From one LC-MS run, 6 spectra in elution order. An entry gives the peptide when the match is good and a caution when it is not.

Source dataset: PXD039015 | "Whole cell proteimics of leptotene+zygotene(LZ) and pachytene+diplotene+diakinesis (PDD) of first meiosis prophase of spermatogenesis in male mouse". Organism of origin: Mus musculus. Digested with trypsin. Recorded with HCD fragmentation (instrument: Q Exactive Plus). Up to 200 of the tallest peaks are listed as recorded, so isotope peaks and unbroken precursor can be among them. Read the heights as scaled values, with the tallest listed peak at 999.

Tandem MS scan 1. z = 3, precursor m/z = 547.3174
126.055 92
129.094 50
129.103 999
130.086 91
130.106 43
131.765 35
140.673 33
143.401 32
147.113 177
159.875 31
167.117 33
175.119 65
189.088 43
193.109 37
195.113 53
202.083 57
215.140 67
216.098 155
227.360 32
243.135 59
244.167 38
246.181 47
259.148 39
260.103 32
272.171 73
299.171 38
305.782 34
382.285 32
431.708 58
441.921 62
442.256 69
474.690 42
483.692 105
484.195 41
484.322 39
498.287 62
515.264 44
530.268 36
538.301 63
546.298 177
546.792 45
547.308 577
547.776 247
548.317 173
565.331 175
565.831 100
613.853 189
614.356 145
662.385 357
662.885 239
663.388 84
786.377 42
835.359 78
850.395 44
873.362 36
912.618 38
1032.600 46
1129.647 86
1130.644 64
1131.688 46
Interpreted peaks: {"129.103": "y1-H2O", "130.086": "y1-NH3", "130.106": "y1-H2O iso1", "147.113": "y1", "189.088": "b2", "246.181": "y2", "299.171": "b3-H2O", "565.331": "y10 2+", "565.831": "y10 2+ iso1", "613.853": "y11 2+", "614.356": "y11 2+ iso1", "662.385": "y12 2+", "662.885": "y12 2+ iso1", "663.388": "y12 2+ iso2", "1032.600": "y9", "1129.647": "y10", "1130.644": "y10 iso1"}
Best candidate: STKPPPPLRPGEHVK [99%]
Mods: none; Cleavages seen: 7 of 14; Neutral mass: 1638.930 Da

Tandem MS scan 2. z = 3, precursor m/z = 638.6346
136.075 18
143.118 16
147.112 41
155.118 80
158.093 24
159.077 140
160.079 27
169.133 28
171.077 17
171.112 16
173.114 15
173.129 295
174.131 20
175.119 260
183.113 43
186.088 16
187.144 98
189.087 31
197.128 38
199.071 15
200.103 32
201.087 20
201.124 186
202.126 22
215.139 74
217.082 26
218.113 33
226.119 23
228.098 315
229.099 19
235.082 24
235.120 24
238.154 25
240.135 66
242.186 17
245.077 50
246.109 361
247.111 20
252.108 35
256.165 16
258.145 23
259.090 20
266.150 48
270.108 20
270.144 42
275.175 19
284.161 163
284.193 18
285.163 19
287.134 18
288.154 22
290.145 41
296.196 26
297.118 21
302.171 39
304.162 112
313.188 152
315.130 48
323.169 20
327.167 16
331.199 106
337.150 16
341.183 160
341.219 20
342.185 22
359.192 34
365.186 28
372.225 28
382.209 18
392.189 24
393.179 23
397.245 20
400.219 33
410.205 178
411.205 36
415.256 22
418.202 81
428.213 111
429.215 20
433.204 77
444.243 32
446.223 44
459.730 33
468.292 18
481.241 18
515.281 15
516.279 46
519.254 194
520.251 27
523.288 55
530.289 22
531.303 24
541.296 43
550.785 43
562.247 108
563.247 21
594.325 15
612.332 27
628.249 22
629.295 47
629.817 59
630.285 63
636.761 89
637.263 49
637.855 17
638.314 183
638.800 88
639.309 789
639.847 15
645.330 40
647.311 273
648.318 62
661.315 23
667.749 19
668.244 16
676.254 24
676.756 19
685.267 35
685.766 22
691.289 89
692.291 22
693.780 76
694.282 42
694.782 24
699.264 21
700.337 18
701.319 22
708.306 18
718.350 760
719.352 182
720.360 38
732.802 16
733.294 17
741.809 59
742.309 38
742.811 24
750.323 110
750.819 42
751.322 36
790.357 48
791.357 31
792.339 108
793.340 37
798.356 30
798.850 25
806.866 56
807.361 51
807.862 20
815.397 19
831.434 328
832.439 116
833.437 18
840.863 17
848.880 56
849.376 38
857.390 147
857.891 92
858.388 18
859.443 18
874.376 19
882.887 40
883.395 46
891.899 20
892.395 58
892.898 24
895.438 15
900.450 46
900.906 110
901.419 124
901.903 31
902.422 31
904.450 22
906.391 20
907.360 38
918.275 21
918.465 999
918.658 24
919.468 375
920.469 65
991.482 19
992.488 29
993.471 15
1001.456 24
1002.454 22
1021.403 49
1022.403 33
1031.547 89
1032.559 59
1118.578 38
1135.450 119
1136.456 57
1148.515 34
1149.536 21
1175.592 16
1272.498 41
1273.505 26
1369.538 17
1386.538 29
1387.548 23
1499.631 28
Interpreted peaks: {"158.093": "y1-NH3", "173.129": "a2", "174.131": "a2 iso1", "175.119": "y1", "183.113": "b2-H2O", "201.124": "b2", "202.126": "b2 iso1", "284.161": "b3-H2O", "285.163": "b3-H2O iso1", "287.134": "y2-NH3", "302.171": "b3", "304.162": "y2", "341.219": "int. LLN", "397.245": "b4-H2O", "415.256": "b4", "433.204": "y3", "562.247": "y4", "563.247": "y4 iso1", "628.249": "y10-NH3 2+", "636.761": "y10 2+", "637.263": "y10 2+ iso1", "685.267": "y11-NH3 2+", "685.766": "y11-NH3 2+ iso1", "691.289": "y5", "692.291": "y5 iso1", "693.780": "y11 2+", "694.282": "y11 2+ iso1", "694.782": "y11 2+ iso2", "741.809": "y12-NH3 2+", "742.309": "y12-NH3 2+ iso1", "742.811": "y12-NH3 2+ iso2", "750.323": "y12 2+", "750.819": "y12 2+ iso1", "751.322": "y12 2+ iso2", "792.339": "y6", "793.340": "y6 iso1", "798.356": "y13-NH3 2+", "806.866": "y13 2+", "807.361": "y13 2+ iso1", "807.862": "y13 2+ iso2", "848.880": "y14-NH3 2+", "849.376": "y14-NH3 2+ iso1", "857.390": "y14 2+", "857.891": "y14 2+ iso1", "858.388": "y14 2+ iso2", "891.899": "y15-H2O 2+", "892.395": "y15-NH3 2+", "892.898": "y15-NH3 2+ iso1", "900.906": "y15 2+", "907.360": "y7", "1021.403": "y8", "1022.403": "y8 iso1", "1135.450": "y9", "1136.456": "y9 iso1", "1272.498": "y10", "1273.505": "y10 iso1", "1369.538": "y11-NH3", "1499.631": "y12"}
Best candidate: LSTLLNHNNDTEEEER [99%]
Mods: none; Cleavages seen: 15 of 15; Neutral mass: 1912.882 Da

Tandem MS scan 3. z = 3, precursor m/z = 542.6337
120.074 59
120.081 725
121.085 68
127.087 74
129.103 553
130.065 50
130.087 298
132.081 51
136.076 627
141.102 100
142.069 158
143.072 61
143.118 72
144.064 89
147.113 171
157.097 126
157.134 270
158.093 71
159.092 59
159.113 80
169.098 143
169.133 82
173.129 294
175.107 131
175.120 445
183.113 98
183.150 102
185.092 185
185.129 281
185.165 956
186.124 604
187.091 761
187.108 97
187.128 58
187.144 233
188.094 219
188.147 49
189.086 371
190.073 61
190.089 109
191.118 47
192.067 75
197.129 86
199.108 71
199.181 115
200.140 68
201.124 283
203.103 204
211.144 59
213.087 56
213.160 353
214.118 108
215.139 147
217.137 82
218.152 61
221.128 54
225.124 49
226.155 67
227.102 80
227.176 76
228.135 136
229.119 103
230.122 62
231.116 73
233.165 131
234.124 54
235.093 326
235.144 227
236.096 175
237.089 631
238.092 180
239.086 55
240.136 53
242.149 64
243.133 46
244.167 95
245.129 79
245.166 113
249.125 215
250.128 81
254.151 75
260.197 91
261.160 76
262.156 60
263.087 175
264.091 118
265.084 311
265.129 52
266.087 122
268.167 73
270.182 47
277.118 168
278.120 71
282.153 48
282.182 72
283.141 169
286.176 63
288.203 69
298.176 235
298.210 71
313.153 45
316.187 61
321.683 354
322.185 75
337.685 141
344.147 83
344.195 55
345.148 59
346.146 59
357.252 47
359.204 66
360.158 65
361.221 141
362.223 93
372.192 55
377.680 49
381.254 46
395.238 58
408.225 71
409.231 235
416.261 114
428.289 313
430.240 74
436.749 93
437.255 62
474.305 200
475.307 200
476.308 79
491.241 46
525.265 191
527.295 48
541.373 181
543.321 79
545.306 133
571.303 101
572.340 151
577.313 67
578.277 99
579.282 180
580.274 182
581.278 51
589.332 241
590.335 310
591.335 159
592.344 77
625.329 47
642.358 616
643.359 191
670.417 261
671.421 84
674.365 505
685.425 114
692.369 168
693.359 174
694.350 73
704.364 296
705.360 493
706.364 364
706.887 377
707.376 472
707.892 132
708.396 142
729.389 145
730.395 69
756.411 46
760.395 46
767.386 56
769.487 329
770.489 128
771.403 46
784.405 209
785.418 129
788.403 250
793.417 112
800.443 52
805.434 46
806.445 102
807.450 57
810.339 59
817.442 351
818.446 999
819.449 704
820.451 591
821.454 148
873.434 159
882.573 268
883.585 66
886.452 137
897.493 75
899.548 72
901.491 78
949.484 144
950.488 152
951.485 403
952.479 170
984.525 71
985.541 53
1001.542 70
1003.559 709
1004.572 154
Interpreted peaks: {"158.093": "y1-NH3", "159.092": "immonium W", "175.120": "y1", "186.124": "a2", "187.128": "a2 iso1", "214.118": "b2", "288.203": "y2", "321.683": "y5 2+", "322.185": "y5 2+ iso1", "416.261": "y3", "527.295": "y4-H2O", "545.306": "y4", "625.329": "y5-NH3", "642.358": "y5", "643.359": "y5 iso1", "706.887": "y11 2+", "729.389": "y6", "730.395": "y6 iso1", "767.386": "b6-NH3", "784.405": "b6", "897.493": "b7", "984.525": "b8"}
Best candidate: NVLRWDLSPEQIR [90%]
Mods: none; Cleavages seen: 8 of 12; Neutral mass: 1624.879 Da
Apparently also in the isolation window: ALTLIAGSPLK/2 at m/z 542.34, with y1 147.113, b2 185.129, y2 260.197, b3 286.176, y3 357.252, y6 572.340, y7 685.425

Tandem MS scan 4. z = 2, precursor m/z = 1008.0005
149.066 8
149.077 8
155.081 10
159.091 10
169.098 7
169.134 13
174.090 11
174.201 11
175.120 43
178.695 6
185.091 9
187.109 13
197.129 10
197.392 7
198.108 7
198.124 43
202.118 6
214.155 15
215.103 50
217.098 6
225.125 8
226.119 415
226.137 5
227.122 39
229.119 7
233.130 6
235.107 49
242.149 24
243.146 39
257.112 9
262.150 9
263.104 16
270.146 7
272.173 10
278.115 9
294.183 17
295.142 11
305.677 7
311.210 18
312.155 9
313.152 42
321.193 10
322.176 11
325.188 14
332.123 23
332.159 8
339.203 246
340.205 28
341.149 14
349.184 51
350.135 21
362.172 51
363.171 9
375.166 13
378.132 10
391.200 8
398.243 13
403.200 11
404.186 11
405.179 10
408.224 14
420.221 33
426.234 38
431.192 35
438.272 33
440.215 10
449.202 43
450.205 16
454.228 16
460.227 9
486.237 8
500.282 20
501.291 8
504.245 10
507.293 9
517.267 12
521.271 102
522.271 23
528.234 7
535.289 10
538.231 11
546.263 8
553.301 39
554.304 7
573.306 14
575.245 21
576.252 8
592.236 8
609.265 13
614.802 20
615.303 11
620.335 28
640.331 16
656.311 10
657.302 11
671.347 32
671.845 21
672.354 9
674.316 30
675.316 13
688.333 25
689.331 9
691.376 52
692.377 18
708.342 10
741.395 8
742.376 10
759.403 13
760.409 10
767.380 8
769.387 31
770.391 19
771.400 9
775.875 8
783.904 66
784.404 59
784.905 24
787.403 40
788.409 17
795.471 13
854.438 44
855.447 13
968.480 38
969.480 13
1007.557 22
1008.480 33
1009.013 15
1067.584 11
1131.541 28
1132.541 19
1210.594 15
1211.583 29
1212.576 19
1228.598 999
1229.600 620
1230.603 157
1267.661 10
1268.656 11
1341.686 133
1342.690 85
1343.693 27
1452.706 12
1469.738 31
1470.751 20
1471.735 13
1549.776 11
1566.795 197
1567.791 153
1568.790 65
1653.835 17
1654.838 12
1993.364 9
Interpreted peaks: {"175.120": "y1", "185.091": "int. SP", "187.109": "a2", "198.124": "int. PQ-CO", "214.155": "int. QL-CO", "215.103": "b2", "217.098": "int. FS-H2O", "226.119": "int. PQ", "227.122": "int. PQ iso1", "235.107": "int. FS", "242.149": "int. QL", "262.150": "y2", "263.104": "int. DF", "278.115": "int. YN", "295.142": "int. SPQ-H2O", "313.152": "int. SPQ", "332.123": "int. DFS-H2O", "332.159": "y3-NH3", "339.203": "int. PQL", "340.205": "int. PQL iso1", "349.184": "y3", "350.135": "int. DFS", "362.172": "b3", "375.166": "int. PYN", "403.200": "y4-NH3", "420.221": "y4", "426.234": "int. SPQL", "431.192": "b4-H2O", "449.202": "b4", "450.205": "b4 iso1", "504.245": "y5-NH3", "521.271": "y5", "522.271": "y5 iso1", "538.231": "int. PYNY", "546.263": "b5", "609.265": "int. PYNYA", "614.802": "y11 2+", "615.303": "y11 2+ iso1", "620.335": "y6", "656.311": "b6-H2O", "671.347": "y12 2+", "671.845": "y12 2+ iso1", "674.316": "b6", "675.316": "b6 iso1", "691.376": "y7", "692.377": "y7 iso1", "708.342": "int. PYNYAV", "759.403": "a7", "760.409": "a7 iso1", "769.387": "b7-H2O", "770.391": "b7-H2O iso1", "771.400": "b7-H2O iso2", "783.904": "y14 2+", "784.404": "y14 2+ iso1", "784.905": "y14 2+ iso2", "787.403": "b7", "788.409": "b7 iso1", "854.438": "y8", "855.447": "y8 iso1", "968.480": "y9", "969.480": "y9 iso1", "1131.541": "y10", "1132.541": "y10 iso1", "1210.594": "y11-H2O", "1211.583": "y11-NH3", "1212.576": "y11-NH3 iso1", "1228.598": "y11", "1229.600": "y11 iso1", "1230.603": "y11 iso2", "1341.686": "y12", "1342.690": "y12 iso1", "1343.693": "y12 iso2", "1452.706": "y13-NH3", "1469.738": "y13", "1470.751": "y13 iso1", "1549.776": "y14-NH3", "1566.795": "y14", "1567.791": "y14 iso1", "1568.790": "y14 iso2", "1653.835": "y15", "1654.838": "y15 iso1"}
Best candidate: VDFSPQLPYNYAVTASSR [99%]
Mods: none; Cleavages seen: 16 of 17; Neutral mass: 2013.986 Da

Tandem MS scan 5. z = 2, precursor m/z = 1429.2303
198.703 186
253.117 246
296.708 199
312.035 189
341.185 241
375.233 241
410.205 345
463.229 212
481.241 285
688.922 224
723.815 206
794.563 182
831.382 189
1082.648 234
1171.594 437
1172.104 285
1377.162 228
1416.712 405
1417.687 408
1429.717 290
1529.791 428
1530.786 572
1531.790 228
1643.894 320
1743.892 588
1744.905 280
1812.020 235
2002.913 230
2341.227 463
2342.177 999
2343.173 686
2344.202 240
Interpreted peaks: {"341.185": "b4-H2O", "375.233": "y3", "1416.712": "y12", "1529.791": "y13", "1530.786": "y13 iso1", "1531.790": "y13 iso2", "1743.892": "y15", "1744.905": "y15 iso1", "2341.227": "y21"}
Best candidate: SVTASAPGSENLTLIQQEVDALEELSR [60%]
Neutral mass: 2856.446 Da

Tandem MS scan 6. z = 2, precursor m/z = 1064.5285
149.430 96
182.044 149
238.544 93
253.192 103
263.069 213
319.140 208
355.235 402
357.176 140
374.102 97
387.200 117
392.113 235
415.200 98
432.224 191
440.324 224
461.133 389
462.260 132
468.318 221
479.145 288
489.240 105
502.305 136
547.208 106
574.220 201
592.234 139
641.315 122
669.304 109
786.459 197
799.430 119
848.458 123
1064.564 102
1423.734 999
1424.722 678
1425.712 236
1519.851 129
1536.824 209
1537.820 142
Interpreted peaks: {"263.069": "b2", "374.102": "b3-H2O", "392.113": "b3", "461.133": "b4-H2O", "462.260": "y4", "479.145": "b4", "574.220": "b5-H2O", "592.234": "b5", "641.315": "b6-CH4SO", "1423.734": "y12", "1536.824": "y13", "1537.820": "y13 iso1"}
Best candidate: DM[+15.9949]ESLLPLMNMVIYSIDK [90%]
Mods: oxidation on M2; Cleavages seen: 6 of 17; Neutral mass: 2127.042 Da